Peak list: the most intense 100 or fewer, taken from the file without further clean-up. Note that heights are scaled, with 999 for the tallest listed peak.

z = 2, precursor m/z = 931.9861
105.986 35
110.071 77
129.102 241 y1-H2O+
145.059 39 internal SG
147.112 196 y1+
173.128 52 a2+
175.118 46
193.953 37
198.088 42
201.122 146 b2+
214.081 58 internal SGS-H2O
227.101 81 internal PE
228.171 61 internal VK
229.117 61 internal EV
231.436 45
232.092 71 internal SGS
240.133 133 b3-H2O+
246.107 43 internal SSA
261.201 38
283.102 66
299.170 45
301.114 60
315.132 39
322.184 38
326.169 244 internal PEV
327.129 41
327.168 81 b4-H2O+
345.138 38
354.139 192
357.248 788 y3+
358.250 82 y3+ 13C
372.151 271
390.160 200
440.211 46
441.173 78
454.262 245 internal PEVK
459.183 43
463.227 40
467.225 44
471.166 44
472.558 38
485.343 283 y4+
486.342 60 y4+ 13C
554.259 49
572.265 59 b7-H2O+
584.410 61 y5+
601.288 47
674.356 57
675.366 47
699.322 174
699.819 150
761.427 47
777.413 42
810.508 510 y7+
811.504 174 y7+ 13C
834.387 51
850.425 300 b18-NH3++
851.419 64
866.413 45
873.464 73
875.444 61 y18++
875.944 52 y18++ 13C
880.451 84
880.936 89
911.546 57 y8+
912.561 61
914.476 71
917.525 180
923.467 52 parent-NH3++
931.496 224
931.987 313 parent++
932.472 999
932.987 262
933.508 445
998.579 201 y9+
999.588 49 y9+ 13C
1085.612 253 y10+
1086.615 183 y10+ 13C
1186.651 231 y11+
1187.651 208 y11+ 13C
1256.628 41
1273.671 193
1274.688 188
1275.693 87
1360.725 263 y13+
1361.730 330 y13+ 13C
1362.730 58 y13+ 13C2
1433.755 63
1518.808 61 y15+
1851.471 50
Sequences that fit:
  ISGSSASSTSSTPEVKPLK 99%
Mods: none; Monoisotopic mass: 1861.9633 Da; Precursor mass error: -3.0 ppm; Explained intensity: 54%; Bonds covered: 13 of 18; Residues the ladder does not order: G3-S4, S5-A6, P13-E14, P17-L18

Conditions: Source organism: Homo sapiens. Conditions of this sample: run type: fraction series; strain: MHCC97H; material: cells; health: hepatocellular carcinoma; method: Q Exactive, data-dependent LC-MS/MS. Dissociation method: HCD.